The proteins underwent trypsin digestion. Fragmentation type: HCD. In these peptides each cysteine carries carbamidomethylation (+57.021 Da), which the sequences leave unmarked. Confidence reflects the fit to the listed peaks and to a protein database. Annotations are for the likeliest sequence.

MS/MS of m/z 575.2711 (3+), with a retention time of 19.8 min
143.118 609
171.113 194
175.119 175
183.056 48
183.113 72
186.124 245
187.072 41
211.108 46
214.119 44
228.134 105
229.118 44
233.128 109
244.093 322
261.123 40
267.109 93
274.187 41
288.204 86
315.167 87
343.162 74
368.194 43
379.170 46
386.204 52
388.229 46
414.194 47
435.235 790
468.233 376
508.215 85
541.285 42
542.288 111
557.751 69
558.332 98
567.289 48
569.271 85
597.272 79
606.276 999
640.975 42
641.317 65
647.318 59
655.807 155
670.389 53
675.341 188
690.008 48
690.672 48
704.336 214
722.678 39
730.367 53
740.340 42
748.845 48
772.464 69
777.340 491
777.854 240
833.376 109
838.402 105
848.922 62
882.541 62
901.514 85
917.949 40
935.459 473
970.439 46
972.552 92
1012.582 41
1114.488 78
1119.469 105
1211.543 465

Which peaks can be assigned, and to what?
143.118 a2; 171.113 b2; 175.119 y1; 187.072 int. GE; 211.108 int. EV-18; 228.134 b3; 229.118 int. EV; 233.128 int. PY-28; 244.093 int. GGE; 261.123 int. PY; 267.109 int. HQ[Deamidated]; 343.162 int. GGEV; 379.170 int. PGSH; 386.204 a5; 414.194 b5; 435.235 y3; 508.215 int. PGSHQ[Deamidated]; 557.751 y10^2; 569.271 prec-18^3; 597.272 y11-18^2; 606.276 y11^2; 647.318 y5; 655.807 y12^2; 704.336 y6; 748.845 y14^2; 833.376 y7; 970.439 y8; 1114.488 y10; 1211.543 y11

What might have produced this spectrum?
GLGGEVPGSHQ[Deamidated]GPDPYR
Chance of being right: 99%

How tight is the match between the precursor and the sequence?
Calculated m/z 575.2727 implies an error of -2.7 ppm.

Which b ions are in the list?
b2, b3 and b5.

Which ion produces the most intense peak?
At m/z 606.276: y11^2, corresponding to the last 11 residues (PGSHQGPDPYR), charge 2+.